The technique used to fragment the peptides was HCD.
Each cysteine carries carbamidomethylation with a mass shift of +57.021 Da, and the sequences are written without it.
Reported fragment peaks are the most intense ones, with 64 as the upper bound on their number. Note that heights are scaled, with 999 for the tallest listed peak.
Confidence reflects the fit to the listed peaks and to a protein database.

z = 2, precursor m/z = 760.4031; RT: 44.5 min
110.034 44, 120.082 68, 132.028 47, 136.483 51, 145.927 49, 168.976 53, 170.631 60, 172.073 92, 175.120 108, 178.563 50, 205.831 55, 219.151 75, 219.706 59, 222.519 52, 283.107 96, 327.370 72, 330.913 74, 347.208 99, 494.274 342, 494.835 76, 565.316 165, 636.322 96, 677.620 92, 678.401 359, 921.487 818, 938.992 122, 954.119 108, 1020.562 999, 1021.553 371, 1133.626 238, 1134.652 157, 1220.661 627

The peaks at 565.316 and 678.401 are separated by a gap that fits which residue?
They sit 113.085 apart, and that matches leucine or isoleucine (L/I) (residue mass 113.084).

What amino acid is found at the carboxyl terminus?
R (arginine).

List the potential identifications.
1. GNQSLVNELAFTAR (confidence 0.99)

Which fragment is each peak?
120.082 (F immonium), 172.073 (b2+), 175.120 (y1+), 283.107 (b3-NH3+), 347.208 (y3+), 494.274 (y4+), 565.316 (y5+), 678.401 (y6+), 921.487 (y8+), 1020.562 (y9+), 1133.626 (y10+), 1220.661 (y11+)

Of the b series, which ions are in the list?
b2.